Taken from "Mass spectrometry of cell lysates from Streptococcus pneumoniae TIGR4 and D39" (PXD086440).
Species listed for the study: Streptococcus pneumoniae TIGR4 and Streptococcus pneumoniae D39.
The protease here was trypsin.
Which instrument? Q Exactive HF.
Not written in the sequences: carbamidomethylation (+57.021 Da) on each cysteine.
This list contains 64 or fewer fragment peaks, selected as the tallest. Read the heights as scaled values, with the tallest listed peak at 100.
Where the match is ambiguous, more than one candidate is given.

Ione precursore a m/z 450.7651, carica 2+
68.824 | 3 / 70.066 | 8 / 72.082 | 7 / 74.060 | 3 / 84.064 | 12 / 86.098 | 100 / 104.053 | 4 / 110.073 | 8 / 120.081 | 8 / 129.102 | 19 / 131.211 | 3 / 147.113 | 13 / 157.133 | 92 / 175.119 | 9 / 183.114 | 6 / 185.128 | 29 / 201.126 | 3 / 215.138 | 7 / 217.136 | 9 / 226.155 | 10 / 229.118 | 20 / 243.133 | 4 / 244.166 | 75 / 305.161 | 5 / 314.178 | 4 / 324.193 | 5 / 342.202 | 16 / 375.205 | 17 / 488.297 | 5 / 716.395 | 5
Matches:
* ALEVIMPK | very high, 99%
Modifications: none
Error: +0.7 ppm
Explained intensity: 85%
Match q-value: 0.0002
Taxon: Streptococcus pneumoniae
Neutral mass: 899.516 Da
Residues whose order the peaks leave open: A1-L2, E3-V4
What each peak is:
68.824 | 3 none / 70.066 | 8 Imm-P / 72.082 | 7 Imm-V / 74.060 | 3 none / 84.064 | 12 none / 86.098 | 100 Imm-L/I / 104.053 | 4 Imm-M / 110.073 | 8 none / 120.081 | 8 none / 129.102 | 19 y(1)-H2O / 131.211 | 3 none / 147.113 | 13 y(1) / 157.133 | 92 a(2) / 175.119 | 9 none / 183.114 | 6 none / 185.128 | 29 b(2) / 201.126 | 3 none / 215.138 | 7 int. LE-CO / 217.136 | 9 none / 226.155 | 10 y(2)-H2O / 229.118 | 20 int. EV / 243.133 | 4 int. LE / 244.166 | 75 y(2) / 305.161 | 5 none / 314.178 | 4 none / 324.193 | 5 int. LEV-H2O / 342.202 | 16 int. LEV / 375.205 | 17 y(3) / 488.297 | 5 y(4) / 716.395 | 5 y(6)